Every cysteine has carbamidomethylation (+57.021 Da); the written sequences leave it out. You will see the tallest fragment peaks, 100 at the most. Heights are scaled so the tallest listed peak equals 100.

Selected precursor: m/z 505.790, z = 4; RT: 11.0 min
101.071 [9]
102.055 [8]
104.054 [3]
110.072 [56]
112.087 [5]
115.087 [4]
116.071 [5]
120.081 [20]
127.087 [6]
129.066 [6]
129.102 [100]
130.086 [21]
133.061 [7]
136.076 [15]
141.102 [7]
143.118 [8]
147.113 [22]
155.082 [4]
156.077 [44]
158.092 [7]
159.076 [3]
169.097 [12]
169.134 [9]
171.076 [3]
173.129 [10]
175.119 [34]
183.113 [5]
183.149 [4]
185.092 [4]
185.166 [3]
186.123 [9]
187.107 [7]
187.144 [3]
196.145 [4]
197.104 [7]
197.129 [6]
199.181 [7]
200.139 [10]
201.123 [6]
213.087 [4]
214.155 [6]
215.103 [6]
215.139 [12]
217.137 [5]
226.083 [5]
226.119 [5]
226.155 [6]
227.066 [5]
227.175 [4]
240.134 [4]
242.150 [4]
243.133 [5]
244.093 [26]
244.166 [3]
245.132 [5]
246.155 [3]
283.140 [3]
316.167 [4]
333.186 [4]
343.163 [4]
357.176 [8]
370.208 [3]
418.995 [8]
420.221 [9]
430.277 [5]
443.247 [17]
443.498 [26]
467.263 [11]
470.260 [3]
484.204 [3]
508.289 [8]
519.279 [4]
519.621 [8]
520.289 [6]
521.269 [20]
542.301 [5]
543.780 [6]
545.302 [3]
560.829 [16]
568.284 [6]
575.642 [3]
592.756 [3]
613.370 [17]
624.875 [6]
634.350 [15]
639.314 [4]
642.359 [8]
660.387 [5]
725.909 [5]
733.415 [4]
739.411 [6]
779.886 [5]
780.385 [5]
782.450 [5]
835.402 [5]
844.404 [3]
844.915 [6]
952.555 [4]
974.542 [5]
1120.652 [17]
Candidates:
- VDQIIMAKPAGGPKPPSGKK with an M+1 precursor	0.90
PTMs: none; Elemental formula: C90H155N25O25S; Calculated monoisotopic mass: 2018.1347 Da; Matched intensity: 27%; Source protein: T-complex protein 1 subunit theta (CCT8, P50990); Position in protein: 521-540; Measured neutral mass: 2019.131 Da (M+1 peak)
Matched peaks: {"101.07": "imm(Q)", "104.05": "imm(M)", "129.10": "y1-H2O+", "130.09": "y1-NH3+", "147.11": "y1+", "187.11": "a2+", "215.10": "b2+", "343.16": "b3+", "560.83": "y12++", "613.37": "y6+", "624.88": "y13++", "660.39": "y14++", "725.91": "y15++", "782.45": "y16++", "952.56": "y10+", "1120.65": "y12+"}

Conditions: The material is from Homo sapiens. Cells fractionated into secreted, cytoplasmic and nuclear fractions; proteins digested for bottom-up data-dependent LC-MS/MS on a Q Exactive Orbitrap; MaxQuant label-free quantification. The digestion used trypsin. Precursors were fragmented using HCD.